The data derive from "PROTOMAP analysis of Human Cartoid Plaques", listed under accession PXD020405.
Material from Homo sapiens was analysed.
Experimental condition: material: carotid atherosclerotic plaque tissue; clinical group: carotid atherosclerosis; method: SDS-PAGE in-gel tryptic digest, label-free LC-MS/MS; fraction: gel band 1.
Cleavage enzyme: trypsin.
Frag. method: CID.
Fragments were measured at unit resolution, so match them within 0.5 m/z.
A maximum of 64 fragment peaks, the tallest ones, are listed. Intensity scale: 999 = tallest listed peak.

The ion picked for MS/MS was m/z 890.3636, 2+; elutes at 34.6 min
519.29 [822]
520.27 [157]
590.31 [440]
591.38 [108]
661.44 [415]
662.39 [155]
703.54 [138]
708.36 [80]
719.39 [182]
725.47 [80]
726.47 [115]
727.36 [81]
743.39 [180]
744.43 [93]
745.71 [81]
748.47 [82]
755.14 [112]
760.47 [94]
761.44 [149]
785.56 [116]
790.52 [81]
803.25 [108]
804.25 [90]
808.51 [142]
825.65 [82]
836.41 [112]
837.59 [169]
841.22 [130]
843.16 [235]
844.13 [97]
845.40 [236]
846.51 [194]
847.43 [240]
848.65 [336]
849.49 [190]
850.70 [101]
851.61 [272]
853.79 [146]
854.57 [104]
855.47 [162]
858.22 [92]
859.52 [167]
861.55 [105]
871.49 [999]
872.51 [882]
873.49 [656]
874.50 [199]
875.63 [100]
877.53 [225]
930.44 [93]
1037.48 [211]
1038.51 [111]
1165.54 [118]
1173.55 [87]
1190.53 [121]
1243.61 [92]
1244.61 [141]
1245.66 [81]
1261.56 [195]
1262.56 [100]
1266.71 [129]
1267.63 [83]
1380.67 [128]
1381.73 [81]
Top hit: C(pam)PQNTQC(cam)SAEAPSC(cam)R 0.90
PTMs: propionamide on C1, carbamidomethylation on C7 and carbamidomethylation on C14
Monoisotopic mass: 1778.7134 Da
Mass error: -0.4 ppm
Backbone bonds with an ion: 9 of 14
Order not fixed by the main ion series: C1-Q3, P12-R15
Assignments:
m/z 519.29: y4+
m/z 520.27: y4+ M+1
m/z 590.31: y5+
m/z 591.38: y5+ M+1
m/z 719.39: y6+
m/z 743.39: b6+
m/z 744.43: b6+ M+1
m/z 790.52: y7+
m/z 877.53: y8+
m/z 1037.48: y9+
m/z 1038.51: y9+ M+1
m/z 1165.54: y10+
m/z 1190.53: b10+
m/z 1243.61: b11-H2O+
m/z 1261.56: b11+
m/z 1262.56: b11+ M+1
m/z 1266.71: y11+
m/z 1267.63: y11+ M+1
m/z 1380.67: y12+
m/z 1381.73: y12+ M+1